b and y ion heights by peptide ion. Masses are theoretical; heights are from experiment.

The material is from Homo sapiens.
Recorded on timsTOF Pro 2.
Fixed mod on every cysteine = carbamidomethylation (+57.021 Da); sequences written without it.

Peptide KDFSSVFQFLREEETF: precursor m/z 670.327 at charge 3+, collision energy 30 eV
267.134	322	y2
406.203	704	b7(2+)
600.308	912	b10(2+)
664.330	396	b6
742.880	684	b12(2+)
766.375	275	y12(2+)
871.923	831	b14(2+)
922.447	610	b15(2+)
923.447	999	y7
939.457	490	b8
1070.515	711	y8

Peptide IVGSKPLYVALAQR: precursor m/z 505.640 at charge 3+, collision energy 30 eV
213.160	302	b2
270.181	296	b3
303.178	250	y2
374.215	379	y3
479.292	259	b9(2+)
485.308	314	b5
487.299	305	y4
514.811	133	b10(2+)
515.806	274	y9(2+)
558.336	389	y5
579.853	268	y10(2+)
582.361	111	b6
623.369	284	y11(2+)
651.880	999	y12(2+)
657.404	651	y6
695.445	302	b7
701.414	240	y13(2+)
820.468	355	y7
858.508	490	b8
933.552	336	y8
957.577	111	b9
1028.614	74	b10
1030.604	493	y9

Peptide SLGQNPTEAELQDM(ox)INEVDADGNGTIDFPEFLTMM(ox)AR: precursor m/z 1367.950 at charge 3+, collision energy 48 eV
386.203	562	b4
500.246	966	b5
524.232	999	y4
625.280	648	y5
629.802	622	y10(2+)
698.347	576	b7
738.364	496	y6
743.857	642	y12(2+)
827.389	384	b8
885.432	232	y7
898.427	377	b9
908.424	437	y16(2+)
965.937	337	y17(2+)
1001.456	675	y18(2+)
1027.469	311	b10
1058.969	774	y19(2+)
1108.504	741	y20(2+)
1111.527	238	y9
1230.046	463	y22(2+)
1258.596	476	y10
1268.612	397	b12
1373.623	311	y11
1417.620	324	y25(2+)

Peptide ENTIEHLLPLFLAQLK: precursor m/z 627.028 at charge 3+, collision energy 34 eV
388.255	373	y3
458.225	303	b4
459.293	850	y4
465.295	570	y8(2+)
521.837	458	y9(2+)
524.277	999	b9(2+)
572.377	360	y5
646.908	331	y11(2+)
711.429	360	y12(2+)
719.445	476	y6
724.326	789	b6
818.495	388	y14(2+)
832.529	290	y7
837.410	397	b7
875.517	345	y15(2+)
929.582	598	y8
950.494	514	b8
1160.631	318	b10

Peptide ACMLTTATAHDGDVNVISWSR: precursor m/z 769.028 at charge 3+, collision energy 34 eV
232.075	217	b2
363.116	496	b3
431.233	131	y7(2+)
448.230	160	y3
476.200	261	b4
535.262	485	y4
577.247	150	b5
615.766	162	b12(2+)
648.346	630	y5
673.279	182	b13(2+)
678.295	131	b6
692.834	132	y12(2+)
722.813	154	b14(2+)
728.352	243	y13(2+)
747.415	79	y6
749.332	141	b7
778.876	309	y14(2+)
779.835	308	b15(2+)
814.395	533	y15(2+)
829.369	142	b16(2+)
861.458	222	y7
864.919	232	y16(2+)
885.911	165	b17(2+)
915.442	999	y17(2+)
921.417	73	b9
960.526	129	y8
971.984	609	y18(2+)
1037.505	799	y19(2+)
1075.553	91	y9
1117.520	150	y20(2+)
1132.575	43	y10
1247.601	55	y11
1345.551	99	b13
1384.660	40	y12
1444.620	103	b14
1455.698	55	y13
1556.745	35	y14

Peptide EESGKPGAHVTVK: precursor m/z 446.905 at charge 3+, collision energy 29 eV
246.181	446	y2
259.092	359	b2
292.182	639	y5(2+)
347.229	575	y3
404.737	999	y8(2+)
446.297	848	y4
468.785	862	y9(2+)
540.812	740	y11(2+)
583.356	439	y5
596.801	518	b12(2+)
605.333	439	y12(2+)
654.393	460	y6
711.415	402	y7
808.468	560	y8